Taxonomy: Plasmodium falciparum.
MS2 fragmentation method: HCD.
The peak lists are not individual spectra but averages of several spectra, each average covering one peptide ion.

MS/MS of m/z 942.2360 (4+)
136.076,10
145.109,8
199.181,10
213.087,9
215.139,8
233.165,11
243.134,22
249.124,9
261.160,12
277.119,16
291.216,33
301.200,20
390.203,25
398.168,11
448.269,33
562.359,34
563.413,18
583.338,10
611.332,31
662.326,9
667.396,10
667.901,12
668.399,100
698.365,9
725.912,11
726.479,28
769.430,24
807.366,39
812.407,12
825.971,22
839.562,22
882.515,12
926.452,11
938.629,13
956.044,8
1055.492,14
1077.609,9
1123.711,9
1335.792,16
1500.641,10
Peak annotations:
291.216: y1 +K[iTRAQ4plex]
563.413: y2 +K[iTRAQ4plex]
726.479: y3 +Y
839.562: y4 +I
938.629: y5 +V
1123.711: y7 +GQ
562.359: y7²⁺
1335.792: y9 +PD
668.399: y9²⁺
725.912: y10²⁺ +D
769.430: y11²⁺ +S
825.971: y12²⁺ +I
882.515: y13²⁺ +L
956.044: y14²⁺ +F
301.200: b2 +[iTRAQ4plex]-GV
448.269: b3 +F
611.332: b4 +Y
698.365: b5 +S
812.407: b6 +N
926.452: b7 +N
1055.492: b8 +E
1500.641: b12
583.338: a4
213.087: internal DP
215.139: internal IE-CO
233.165: internal FL-CO
243.134: internal IE
249.124: internal EF-CO
261.160: internal FL
277.119: internal EF
390.203: internal IEF
398.168: internal FYS
136.076: imm. Y
145.109: whole tag
Peptide call: [iTRAQ4plex]-GVFYSNNETDDNIIEFLISDPDGQVIYK[iTRAQ4plex]K[iTRAQ4plex]
Est. probability: 0.99
Could also be: -
Modified residues: an iTRAQ 4-plex tag on the N-terminus, an iTRAQ 4-plex tag on K28 and an iTRAQ 4-plex tag on K29; Calculated monoisotopic mass: 3764.9151 Da; Explained intensity: 88%; Cleavages seen: 20 of 28